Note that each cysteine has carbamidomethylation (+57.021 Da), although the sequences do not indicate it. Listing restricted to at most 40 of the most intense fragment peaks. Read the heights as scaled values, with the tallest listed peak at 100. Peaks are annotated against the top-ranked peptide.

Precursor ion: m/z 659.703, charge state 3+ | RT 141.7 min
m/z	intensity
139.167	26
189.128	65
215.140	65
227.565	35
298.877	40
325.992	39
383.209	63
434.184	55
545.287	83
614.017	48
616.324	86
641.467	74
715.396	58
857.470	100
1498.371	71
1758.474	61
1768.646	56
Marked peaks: 545.29 y4, 616.32 y5 +A, 715.40 y6 +V, 857.47 y8 +AA, 215.14 a2
Plausible peptides:
  ELPSAPAVELLAAVAPCLR [60%]
  anything else [40%]
Measured neutral mass: 1976.087 Da

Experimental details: This sample is of Mus musculus origin. Experimental condition: strain: A20; tumor type: B cell lymphoma; extract: membrane-enriched fraction. The proteins underwent trypsin digestion. Mass spectrometer Q Exactive, fragmentation HCD.